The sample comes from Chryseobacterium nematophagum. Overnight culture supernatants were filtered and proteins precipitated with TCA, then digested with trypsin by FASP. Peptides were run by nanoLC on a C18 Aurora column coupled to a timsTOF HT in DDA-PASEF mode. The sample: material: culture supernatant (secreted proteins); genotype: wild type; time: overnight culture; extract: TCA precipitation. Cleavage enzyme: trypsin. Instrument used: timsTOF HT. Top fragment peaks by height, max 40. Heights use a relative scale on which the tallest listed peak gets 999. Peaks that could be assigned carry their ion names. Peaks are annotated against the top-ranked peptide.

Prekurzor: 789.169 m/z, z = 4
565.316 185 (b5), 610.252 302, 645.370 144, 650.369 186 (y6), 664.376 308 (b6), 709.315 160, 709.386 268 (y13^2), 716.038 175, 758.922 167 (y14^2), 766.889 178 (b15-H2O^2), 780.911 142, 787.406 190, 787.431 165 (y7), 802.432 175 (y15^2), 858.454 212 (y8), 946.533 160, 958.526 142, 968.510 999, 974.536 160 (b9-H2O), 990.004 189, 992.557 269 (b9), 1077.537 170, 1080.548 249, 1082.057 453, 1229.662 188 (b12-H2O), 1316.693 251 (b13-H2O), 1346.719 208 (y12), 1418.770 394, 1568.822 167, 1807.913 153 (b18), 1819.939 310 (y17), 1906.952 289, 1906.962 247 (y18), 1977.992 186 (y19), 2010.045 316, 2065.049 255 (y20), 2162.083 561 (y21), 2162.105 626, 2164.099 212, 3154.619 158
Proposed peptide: EKGIHVINTPSASSESVAELVFAHLFSGAR [strong]
Elemental formula: C140H221N39O44
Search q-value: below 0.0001
Precursor neutral mass: 3152.647 Da